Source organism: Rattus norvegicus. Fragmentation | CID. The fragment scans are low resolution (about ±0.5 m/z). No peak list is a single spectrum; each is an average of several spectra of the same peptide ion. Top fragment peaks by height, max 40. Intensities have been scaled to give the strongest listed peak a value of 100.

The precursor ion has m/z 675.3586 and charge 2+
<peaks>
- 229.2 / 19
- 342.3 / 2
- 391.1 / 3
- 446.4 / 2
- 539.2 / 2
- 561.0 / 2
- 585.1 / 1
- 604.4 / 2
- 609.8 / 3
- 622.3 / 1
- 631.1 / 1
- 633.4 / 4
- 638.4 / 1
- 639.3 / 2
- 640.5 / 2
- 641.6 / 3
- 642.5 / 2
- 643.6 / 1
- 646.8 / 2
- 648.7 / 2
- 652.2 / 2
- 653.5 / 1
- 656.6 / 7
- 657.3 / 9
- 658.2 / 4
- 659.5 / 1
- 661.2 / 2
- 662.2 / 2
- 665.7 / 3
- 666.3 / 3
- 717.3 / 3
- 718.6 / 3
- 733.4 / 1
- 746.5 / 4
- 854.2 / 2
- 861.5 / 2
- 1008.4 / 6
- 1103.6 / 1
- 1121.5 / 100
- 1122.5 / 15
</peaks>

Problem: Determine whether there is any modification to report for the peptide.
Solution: Yes, list cyclisation to pyroglutamate on Q1.

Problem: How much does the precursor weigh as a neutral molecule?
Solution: It comes to 1348.703 Da, via (m/z − 1.00728) × 2.

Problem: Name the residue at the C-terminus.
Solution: Leucine or isoleucine, written L/I.

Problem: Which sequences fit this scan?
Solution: Q[Gln->pyro-Glu]HLDGVLDFLPL (confident)

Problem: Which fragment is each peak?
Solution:
m/z 229.2: y2+
m/z 342.3: y3+
m/z 604.4: y5+
m/z 633.4: b6+
m/z 717.3: y6+
m/z 746.5: b7+
m/z 861.5: b8+
m/z 1008.4: b9+
m/z 1103.6: b10-H2O+
m/z 1121.5: b10+
m/z 1122.5: b10+ iso1

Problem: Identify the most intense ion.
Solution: The ion observed at m/z 1121.5 is b10+. It represents the first 10 residues (QHLDGVLDFL), charge 1+.